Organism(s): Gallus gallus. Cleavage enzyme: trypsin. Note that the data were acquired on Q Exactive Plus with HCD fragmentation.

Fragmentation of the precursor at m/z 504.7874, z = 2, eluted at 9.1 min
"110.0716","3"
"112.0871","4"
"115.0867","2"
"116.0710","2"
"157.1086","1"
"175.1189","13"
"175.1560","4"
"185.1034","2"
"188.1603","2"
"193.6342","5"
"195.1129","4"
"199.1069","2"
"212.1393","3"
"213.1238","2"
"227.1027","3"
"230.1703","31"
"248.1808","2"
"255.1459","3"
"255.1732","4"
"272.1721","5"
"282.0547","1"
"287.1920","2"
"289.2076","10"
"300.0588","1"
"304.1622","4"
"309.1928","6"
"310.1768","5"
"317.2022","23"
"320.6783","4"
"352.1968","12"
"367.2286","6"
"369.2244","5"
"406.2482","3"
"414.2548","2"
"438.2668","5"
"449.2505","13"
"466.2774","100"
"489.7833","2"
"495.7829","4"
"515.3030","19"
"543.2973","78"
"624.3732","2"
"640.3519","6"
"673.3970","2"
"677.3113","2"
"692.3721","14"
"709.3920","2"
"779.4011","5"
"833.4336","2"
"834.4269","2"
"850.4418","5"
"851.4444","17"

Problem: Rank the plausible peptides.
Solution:
1. (+229.16)-SPEPPPR	99%

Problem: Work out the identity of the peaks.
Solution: {"112.0871": "imm(R-NH3)", "157.1086": "y(1)-H2O+", "175.1189": "y(1)+", "195.1129": "internal PP", "199.1069": "internal PE-CO", "227.1027": "internal PE", "230.1703": "tag ion", "255.1459": "y(2)-NH3+", "272.1721": "y(2)+", "289.2076": "a(1)+", "317.2022": "b(1)+", "352.1968": "y(3)-NH3+", "369.2244": "y(3)+", "414.2548": "b(2)+", "449.2505": "y(4)-NH3+", "466.2774": "y(4)+", "495.7829": "p-H2O++", "515.3030": "a(3)+", "543.2973": "b(3)+", "640.3519": "b(4)+", "692.3721": "y(6)+"}

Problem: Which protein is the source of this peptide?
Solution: Beta-1,4-galactosyltransferase (CKI, Q92074), residues 44 to 50.

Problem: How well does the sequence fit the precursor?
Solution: Compared with the calculated m/z (504.7874), the error amounts to 0.0 ppm.

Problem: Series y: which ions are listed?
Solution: y1, y2, y3, y4 and y6.